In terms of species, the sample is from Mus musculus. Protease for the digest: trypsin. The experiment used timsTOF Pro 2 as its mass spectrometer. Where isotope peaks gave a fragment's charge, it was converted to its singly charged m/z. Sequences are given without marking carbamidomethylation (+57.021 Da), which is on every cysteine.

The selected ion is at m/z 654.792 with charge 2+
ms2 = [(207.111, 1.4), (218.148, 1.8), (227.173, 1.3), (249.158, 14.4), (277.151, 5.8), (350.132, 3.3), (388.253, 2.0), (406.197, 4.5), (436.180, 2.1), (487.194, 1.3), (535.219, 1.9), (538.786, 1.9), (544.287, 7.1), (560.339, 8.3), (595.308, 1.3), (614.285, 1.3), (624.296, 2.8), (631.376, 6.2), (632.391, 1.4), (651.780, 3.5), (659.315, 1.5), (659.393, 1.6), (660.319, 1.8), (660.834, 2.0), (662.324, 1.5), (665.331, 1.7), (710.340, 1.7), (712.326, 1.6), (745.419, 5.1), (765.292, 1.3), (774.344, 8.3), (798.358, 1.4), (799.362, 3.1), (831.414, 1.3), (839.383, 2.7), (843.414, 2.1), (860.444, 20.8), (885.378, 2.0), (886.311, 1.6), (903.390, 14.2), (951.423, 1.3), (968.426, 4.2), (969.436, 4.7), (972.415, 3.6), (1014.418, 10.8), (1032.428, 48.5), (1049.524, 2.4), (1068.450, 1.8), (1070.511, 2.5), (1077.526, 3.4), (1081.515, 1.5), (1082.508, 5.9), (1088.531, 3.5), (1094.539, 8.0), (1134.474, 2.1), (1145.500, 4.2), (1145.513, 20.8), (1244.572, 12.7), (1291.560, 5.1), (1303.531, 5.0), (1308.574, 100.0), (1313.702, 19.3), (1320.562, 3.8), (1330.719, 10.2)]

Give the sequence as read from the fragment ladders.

Taking the precursor at m/z 654.792 with its charge of 2+, we get a neutral mass of 1307.569 Da.

y series, read from the C-terminus, beginning at water plus a proton (19.018):
y? 544.287: +525.269 = an unresolved gap
y? 659.315: +115.028 = D
y? 774.344: +115.029 = D
y? 903.390: +129.046 = E
y? 1032.428: +129.038 = E
y? 1145.513: +113.085 = L/I
How far from the last y ion to MH+? 163.06 = Y

b ladder, read from the N-terminal end, beginning with a proton (1.007):
b2 277.151: +276.144 = a gap consistent with L/I + Y
b3 406.197: +129.046 = E
b? 765.292: +359.095 = an unresolved gap
Delta (MH+ - H2O - last b): 525.27 = an unresolved gap

These steps get as far as YLEEDD<gap 525.269>, leaving the gaps open. Any L could be I.

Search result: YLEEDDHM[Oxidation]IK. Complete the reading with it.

HM[Oxidation]IK accounts for the 525.269 gap (calc. 525.273).
Whole peptide: calculated 1307.570 Da, measured 1307.569.

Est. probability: 99%
Ions assigned:
ion	m/z
a2+	249.158
b2+	277.151
b3+	406.197
y4+	544.287
y5+	659.315
b6+	765.292
y6+	774.344
y7-CH4SO+	839.383
y7-H2O+	885.378
y7+	903.390
y8-CH4SO+	968.426
y8-CH4SO+ isotope	969.436
y8-H2O+	1014.418
y8+	1032.428
y9-CH4SO+	1081.515
y9+	1145.513
p+	1308.574